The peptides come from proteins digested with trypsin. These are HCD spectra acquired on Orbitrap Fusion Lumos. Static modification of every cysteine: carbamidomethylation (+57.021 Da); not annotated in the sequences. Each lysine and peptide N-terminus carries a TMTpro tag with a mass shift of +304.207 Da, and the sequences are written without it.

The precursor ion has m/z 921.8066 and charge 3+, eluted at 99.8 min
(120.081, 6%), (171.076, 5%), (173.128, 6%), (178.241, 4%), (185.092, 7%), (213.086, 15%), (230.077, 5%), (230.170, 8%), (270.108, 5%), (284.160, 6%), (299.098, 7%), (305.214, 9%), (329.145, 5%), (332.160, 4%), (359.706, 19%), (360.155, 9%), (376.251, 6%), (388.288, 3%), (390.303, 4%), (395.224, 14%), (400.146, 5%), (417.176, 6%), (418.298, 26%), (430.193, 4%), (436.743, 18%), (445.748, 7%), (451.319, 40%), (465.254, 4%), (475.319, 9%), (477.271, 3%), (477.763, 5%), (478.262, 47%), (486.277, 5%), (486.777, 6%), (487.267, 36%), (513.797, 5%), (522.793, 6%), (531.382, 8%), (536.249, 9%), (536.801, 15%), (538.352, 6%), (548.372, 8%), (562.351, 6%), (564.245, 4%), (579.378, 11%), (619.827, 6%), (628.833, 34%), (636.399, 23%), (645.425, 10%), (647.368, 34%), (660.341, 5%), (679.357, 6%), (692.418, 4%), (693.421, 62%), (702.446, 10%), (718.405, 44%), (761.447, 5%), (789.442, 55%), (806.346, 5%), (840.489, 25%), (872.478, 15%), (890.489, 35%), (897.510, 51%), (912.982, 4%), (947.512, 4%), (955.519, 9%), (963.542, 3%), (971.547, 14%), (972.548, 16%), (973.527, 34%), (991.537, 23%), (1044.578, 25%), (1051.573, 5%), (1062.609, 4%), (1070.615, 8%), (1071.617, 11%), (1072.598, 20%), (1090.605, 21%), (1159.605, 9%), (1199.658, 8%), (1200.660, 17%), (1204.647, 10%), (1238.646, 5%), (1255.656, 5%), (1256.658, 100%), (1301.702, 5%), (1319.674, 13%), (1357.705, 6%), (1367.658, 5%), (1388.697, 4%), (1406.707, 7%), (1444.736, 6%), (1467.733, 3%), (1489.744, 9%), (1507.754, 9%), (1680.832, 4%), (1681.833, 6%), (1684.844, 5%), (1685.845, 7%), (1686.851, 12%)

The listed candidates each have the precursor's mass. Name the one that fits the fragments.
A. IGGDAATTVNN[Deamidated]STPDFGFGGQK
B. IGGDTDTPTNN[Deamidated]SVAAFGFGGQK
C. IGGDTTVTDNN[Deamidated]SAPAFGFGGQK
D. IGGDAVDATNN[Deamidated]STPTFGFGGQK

It's A: IGGDAATTVNN[Deamidated]STPDFGFGGQK.

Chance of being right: 95%
Annotation: {"y9": 1256.658, "y4": 693.421, "b6": 789.442, "y6": 897.510, "b5": 718.405, "y1": 451.319, "b7": 890.489, "b8-H2O": 973.527, "y9++": 628.833, "b4": 647.368, "b1": 418.298, "y7": 1044.578, "y5": 840.489, "b8": 991.537, "y3": 636.399, "b9": 1090.605, "b9-H2O": 1072.598, "int PD": 213.086, "b7-H2O": 872.478, "b11": 1319.674, "y2": 579.378, "b10": 1204.647, "b13-H2O": 1489.744, "whole tag": 305.214, "int PDF": 360.155, "y8": 1159.605, "b2": 475.319, "b13": 1507.754, "int PD-CO": 185.092, "b12": 1406.707, "y10": 1357.705, "int PDFG": 417.176, "immonium F": 120.081, "y10++": 679.357, "y11": 1444.736, "y9-H2O++": 619.827, "y2-NH3": 562.351, "y7++": 522.793, "int VNN[Deamidated]": 329.145, "int NN[Deamidated]": 230.077, "y9-H2O": 1238.646, "a6": 761.447, "a1": 390.303, "int PDFGF": 564.245, "b12-H2O": 1388.697, "int TVNN[Deamidated]": 430.193, "a9": 1062.609, "a8": 963.542}